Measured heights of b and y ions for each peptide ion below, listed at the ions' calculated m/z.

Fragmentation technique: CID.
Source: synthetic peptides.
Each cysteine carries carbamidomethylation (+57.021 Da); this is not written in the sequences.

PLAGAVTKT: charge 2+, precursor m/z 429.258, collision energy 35
211.144|360 [b2+]
248.160|40 [y2+]
282.181|160 [b3+]
339.203|50 [b4+]
349.208|90 [y3+]
369.729|220 [b8++]
380.732|20 [y8++]
410.240|140 [b5+]
448.277|70 [y4+]
509.308|190 [b6+]
519.314|50 [y5+]
576.335|190 [y6+]
610.356|210 [b7+]
647.372|1000 [y7+]
738.451|160 [b8+]
760.456|100 [y8+]

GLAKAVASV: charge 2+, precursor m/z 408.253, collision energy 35
118.086|68 [y1+]
171.113|273 [b2+]
205.118|545 [y2+]
242.150|68 [b3+]
276.155|523 [y3+]
323.200|23 [y7++]
349.713|295 [b8++]
370.245|91 [b4+]
375.224|68 [y4+]
441.282|68 [b5+]
446.261|68 [y5+]
540.350|886 [b6+]
574.356|136 [y6+]
611.388|818 [b7+]
645.393|909 [y7+]
698.420|1000 [b8+]

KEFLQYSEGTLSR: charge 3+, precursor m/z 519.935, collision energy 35
175.119|121 [y1+]
238.645|34 [y4++]
258.145|190 [b2+]
262.151|241 [y2+]
267.156|52 [y5++]
323.682|224 [b5++]
331.677|69 [y6++]
375.235|396 [y3+]
405.213|414 [b3+]
448.729|828 [b7++]
456.725|293 [y8++]
476.283|293 [y4+]
513.251|310 [b8++]
518.297|34 [b4+]
533.304|1000 [y5+]
541.761|155 [b9++]
577.296|52 [y10++]
592.285|276 [b10++]
646.356|569 [b5+]
648.827|224 [b11++]
650.830|17 [y11++]
662.347|310 [y6+]
692.343|155 [b12++]
715.352|17 [y12++]
749.379|155 [y7+]
809.419|345 [b6+]
896.451|121 [b7+]
912.442|121 [y8+]
1025.494|34 [b8+]

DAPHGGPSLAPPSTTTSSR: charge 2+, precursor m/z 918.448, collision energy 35
349.183|20 [y3+]
421.183|40 [b4+]
450.231|20 [y4+]
478.204|50 [b5+]
535.226|70 [b6+]
551.278|20 [y5+]
652.326|30 [y6+]
719.311|30 [b8+]
739.358|20 [y7+]
776.889|270 [y16++]
787.876|10 [b17++]
825.416|640 [y17++]
832.395|160 [b9+]
836.411|60 [y8+]
860.934|540 [y18++]
903.432|500 [b10+]
933.464|1000 [y9+]
1000.485|20 [b11+]
1004.501|350 [y10+]
1117.585|50 [y11+]
1204.617|20 [y12+]
1301.670|170 [y13+]
1358.691|130 [y14+]
1415.713|200 [y15+]
1552.771|30 [y16+]

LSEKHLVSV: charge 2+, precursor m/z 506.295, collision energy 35
201.123|70 [b2+]
205.118|520 [y2+]
304.187|70 [y3+]
330.166|20 [b3+]
341.716|20 [y6++]
354.706|110 [b6++]
404.240|520 [b7++]
406.237|110 [y7++]
417.271|40 [y4+]
447.756|1000 [b8++]
449.753|340 [y8++]
458.261|30 [b4+]
554.330|80 [y5+]
595.320|40 [b5+]
682.425|110 [y6+]
708.404|320 [b6+]
807.472|960 [b7+]
811.467|140 [y7+]
894.504|30 [b8+]
898.499|70 [y8+]

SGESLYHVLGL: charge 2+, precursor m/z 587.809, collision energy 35
189.123|180 [y2+]
269.671|20 [y5++]
274.103|60 [b3+]
302.207|60 [y3+]
351.203|80 [y6++]
361.135|120 [b4+]
387.674|20 [b7++]
401.276|50 [y4+]
407.745|10 [y7++]
437.209|40 [b8++]
451.261|40 [y8++]
474.219|210 [b5+]
493.751|130 [b9++]
515.782|120 [y9++]
522.261|320 [b10++]
538.335|230 [y5+]
637.283|90 [b6+]
701.398|500 [y6+]
774.342|120 [b7+]
814.482|400 [y7+]
873.410|220 [b8+]
901.514|200 [y8+]
986.494|1000 [b9+]
1030.557|10 [y9+]
1043.516|150 [b10+]

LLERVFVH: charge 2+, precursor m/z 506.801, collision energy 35
156.077|330 [y1+]
227.175|40 [b2+]
251.145|10 [y4++]
255.145|70 [y2+]
329.195|20 [y5++]
356.218|20 [b3+]
393.716|60 [y6++]
402.214|130 [y3+]
429.266|10 [b7++]
450.259|90 [y7++]
501.282|20 [y4+]
512.319|20 [b4+]
611.388|70 [b5+]
657.383|60 [y5+]
758.456|150 [b6+]
786.426|150 [y6+]
857.524|1000 [b7+]
899.510|20 [y7+]

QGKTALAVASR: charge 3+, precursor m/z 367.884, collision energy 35
216.632|393 [y4++]
252.150|179 [y5++]
262.151|214 [y2+]
300.179|179 [b6++]
308.692|36 [y6++]
314.182|36 [b3+]
333.188|1000 [y3+]
335.698|357 [b7++]
385.232|322 [b8++]
420.751|107 [b9++]
432.257|536 [y4+]
458.782|36 [y9++]
464.267|107 [b10++]
486.267|71 [b5+]
487.293|71 [y10++]
503.294|286 [y5+]
599.351|107 [b6+]
670.388|143 [b7+]

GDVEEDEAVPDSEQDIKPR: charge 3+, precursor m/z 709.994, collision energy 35
272.172|60 [y2+]
400.267|20 [y3+]
401.167|60 [b4+]
443.243|10 [y7++]
486.759|30 [y8++]
513.351|30 [y4+]
530.209|100 [b5+]
544.273|20 [y9++]
592.799|1000 [y10++]
628.378|10 [y5+]
642.333|550 [y11++]
645.236|80 [b6+]
677.852|260 [y12++]
742.373|200 [y13++]
756.436|30 [y6+]
774.279|90 [b7+]
799.886|590 [y14++]
845.316|170 [b8+]
928.905|600 [b17++]
944.384|380 [b9+]
977.432|30 [b18++]
978.463|60 [y17++]
1184.591|20 [y10+]

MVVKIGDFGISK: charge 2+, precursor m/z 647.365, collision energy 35
231.116|180 [b2+]
234.145|90 [y2+]
330.185|120 [b3+]
347.229|20 [y3+]
372.210|10 [b7++]
404.250|50 [y4+]
418.729|20 [y8++]
458.280|130 [b4+]
474.255|20 [b9++]
482.777|240 [y9++]
532.311|450 [y10++]
551.319|960 [y5+]
571.364|410 [b5+]
574.313|20 [b11++]
581.845|70 [y11++]
628.385|70 [b6+]
666.346|80 [y6+]
723.367|1000 [y7+]
743.412|700 [b7+]
836.451|990 [y8+]
890.480|40 [b8+]
947.502|60 [b9+]
964.546|400 [y9+]
1060.586|140 [b10+]
1063.615|240 [y10+]
1147.618|60 [b11+]
1162.683|20 [y11+]

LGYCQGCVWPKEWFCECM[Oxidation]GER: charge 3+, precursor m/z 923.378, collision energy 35
334.176|20 [b3+]
361.183|20 [y3+]
494.207|30 [b4+]
508.218|20 [y4+]
552.699|20 [y8++]
622.265|50 [b5+]
645.739|20 [y9++]
668.249|70 [y5+]
679.287|20 [b6+]
739.831|40 [b12++]
774.307|180 [y11++]
797.292|70 [y6+]
822.834|1000 [y12++]
832.871|40 [b13++]
839.317|30 [b7+]
906.405|100 [b14++]
915.873|160 [y13++]
938.386|50 [b8+]
957.322|150 [y7+]
965.408|110 [y14++]
986.421|20 [b15++]
1045.423|120 [y15++]
1050.942|20 [b16++]
1073.934|440 [y16++]
1104.391|150 [y8+]
1124.465|260 [b9+]
1130.957|20 [b17++]
1137.963|240 [y17++]
1204.475|10 [b18++]
1217.978|200 [y18++]
1221.518|20 [b10+]
1290.470|60 [y9+]
1297.507|30 [b20++]
1328.021|60 [y20++]
1419.513|60 [y10+]
1478.656|10 [b12+]
1644.660|20 [y12+]

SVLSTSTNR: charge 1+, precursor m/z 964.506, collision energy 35
289.162|192 [y2+]
300.192|32 [b3+]
387.224|340 [b4+]
390.210|330 [y3+]
477.242|745 [y4+]
488.271|106 [b5+]
575.304|64 [b6+]
578.289|564 [y5+]
665.321|1000 [y6+]
778.405|436 [y7+]
790.394|43 [b8+]
877.474|64 [y8+]

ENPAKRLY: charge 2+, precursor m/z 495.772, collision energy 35
182.081|100 [y1+]
244.093|90 [b2+]
295.165|90 [y2+]
341.146|20 [b3+]
348.693|10 [b6++]
374.229|1000 [y6++]
405.235|410 [b7++]
412.183|10 [b4+]
431.251|400 [y7++]
451.266|140 [y3+]
579.361|110 [y4+]
650.398|60 [y5+]
696.379|230 [b6+]
747.451|510 [y6+]
809.463|110 [b7+]

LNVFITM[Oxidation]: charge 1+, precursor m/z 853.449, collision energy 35
267.101|130 [y2+]
327.203|90 [b3+]
380.185|230 [y3+]
474.271|410 [b4+]
527.253|370 [y4+]
587.355|1000 [b5+]
626.322|200 [y5+]
688.403|520 [b6+]
740.365|30 [y6+]